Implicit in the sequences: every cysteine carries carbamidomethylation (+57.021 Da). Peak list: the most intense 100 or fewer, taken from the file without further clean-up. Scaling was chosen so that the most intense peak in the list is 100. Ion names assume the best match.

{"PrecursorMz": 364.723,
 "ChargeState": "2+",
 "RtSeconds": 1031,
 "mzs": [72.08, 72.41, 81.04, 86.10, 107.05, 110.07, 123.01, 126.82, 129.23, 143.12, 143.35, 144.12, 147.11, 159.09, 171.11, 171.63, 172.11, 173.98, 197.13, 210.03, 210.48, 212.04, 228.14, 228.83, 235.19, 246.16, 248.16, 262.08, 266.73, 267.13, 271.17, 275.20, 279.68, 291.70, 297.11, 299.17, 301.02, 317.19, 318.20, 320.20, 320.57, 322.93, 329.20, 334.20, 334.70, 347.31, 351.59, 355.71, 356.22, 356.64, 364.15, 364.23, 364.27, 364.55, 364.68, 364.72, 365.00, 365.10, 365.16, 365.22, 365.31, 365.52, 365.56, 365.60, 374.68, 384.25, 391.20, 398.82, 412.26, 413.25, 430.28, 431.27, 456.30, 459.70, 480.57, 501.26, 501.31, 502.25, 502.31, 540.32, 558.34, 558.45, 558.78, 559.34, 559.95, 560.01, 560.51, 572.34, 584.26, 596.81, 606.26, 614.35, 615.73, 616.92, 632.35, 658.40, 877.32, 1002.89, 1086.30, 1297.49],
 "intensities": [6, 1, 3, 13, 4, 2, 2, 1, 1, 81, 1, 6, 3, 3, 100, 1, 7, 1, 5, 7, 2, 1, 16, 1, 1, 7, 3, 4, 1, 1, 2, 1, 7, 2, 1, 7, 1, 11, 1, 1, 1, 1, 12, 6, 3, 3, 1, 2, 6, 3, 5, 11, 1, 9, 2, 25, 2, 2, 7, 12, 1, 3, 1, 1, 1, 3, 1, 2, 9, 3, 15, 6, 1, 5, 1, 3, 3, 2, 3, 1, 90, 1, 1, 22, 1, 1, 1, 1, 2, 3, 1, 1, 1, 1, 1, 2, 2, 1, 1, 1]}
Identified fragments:
- y2 +AR, 246.16
- y3 +A, 317.19
- y4 +I, 430.28
- y5 +A, 501.31
- y6 +G, 558.34
- y7^2 +V, 329.20
- b2 +AV, 171.11
- b3 +G, 228.14
- b4 +A, 299.17
- b5 +I, 412.26
- y4-17, 413.25
- a2, 143.12
- precursor^2, 364.72
- Imm-V, 72.08
- Imm-L/I, 86.10
- a2 isotope, 144.12
- y6 isotope, 559.34
Proposed peptide: AVGAIAAR
Confidence: near certain, 99%
Chemical formula: C31H57N11O9; Calculated monoisotopic mass: 727.4341 Da; Cleavages seen: 6 of 7; Source protein: Peroxisomal and mitochondrial division factor 2 (L484_021397, W9RHF1); Neutral mass: 727.431 Da; Order not fixed by the main ion series: A7-R8

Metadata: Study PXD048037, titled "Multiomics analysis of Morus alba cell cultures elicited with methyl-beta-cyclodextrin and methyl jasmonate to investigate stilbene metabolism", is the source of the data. Organism: Morus alba. Sample details: material: suspension culture cells; extract: total protein, phenol extraction, tryptic digest; treatment: control (unelicited); time: 72 h. Cleaved with trypsin. Acquired on 6550 iFunnel Q-TOF LC/MS with CID.